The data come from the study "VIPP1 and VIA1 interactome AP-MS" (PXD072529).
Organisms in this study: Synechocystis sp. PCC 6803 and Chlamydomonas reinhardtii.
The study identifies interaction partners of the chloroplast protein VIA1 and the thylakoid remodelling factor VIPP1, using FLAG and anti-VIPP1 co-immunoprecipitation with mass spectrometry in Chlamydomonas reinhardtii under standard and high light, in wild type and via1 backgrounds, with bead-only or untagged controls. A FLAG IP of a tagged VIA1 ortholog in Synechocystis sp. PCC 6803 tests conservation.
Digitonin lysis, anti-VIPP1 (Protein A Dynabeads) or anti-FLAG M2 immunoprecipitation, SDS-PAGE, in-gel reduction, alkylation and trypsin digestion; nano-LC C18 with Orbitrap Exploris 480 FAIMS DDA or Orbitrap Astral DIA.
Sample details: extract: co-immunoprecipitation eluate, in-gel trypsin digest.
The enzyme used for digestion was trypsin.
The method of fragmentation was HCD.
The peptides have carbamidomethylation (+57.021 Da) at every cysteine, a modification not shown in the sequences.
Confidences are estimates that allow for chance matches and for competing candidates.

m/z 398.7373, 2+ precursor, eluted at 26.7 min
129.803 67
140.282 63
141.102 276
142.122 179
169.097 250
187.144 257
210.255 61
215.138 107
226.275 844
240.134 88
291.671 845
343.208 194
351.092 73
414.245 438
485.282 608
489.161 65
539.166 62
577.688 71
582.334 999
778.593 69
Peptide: LTPAAPAR (firm)
PTMs: none; Monoisotopic mass: 795.4603 Da; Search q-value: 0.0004; Protein match: phosphoribosylglycinamide formyltransferase 1 (CHLRE_12g550700v5, A0A2K3D664); Position in protein: 82-89; Organism: Chlamydomonas reinhardtii; Measured neutral mass: 795.460 Da; Order taken from the database: L1-T2, P6-R8
Interpreted peaks:
- 141.102: internal-PA-CO
- 169.097: internal-PA
- 187.144: a2
- 215.138: b2
- 240.134: internal-PAA
- 291.671: y6²⁺
- 343.208: y3
- 414.245: y4
- 485.282: y5
- 582.334: y6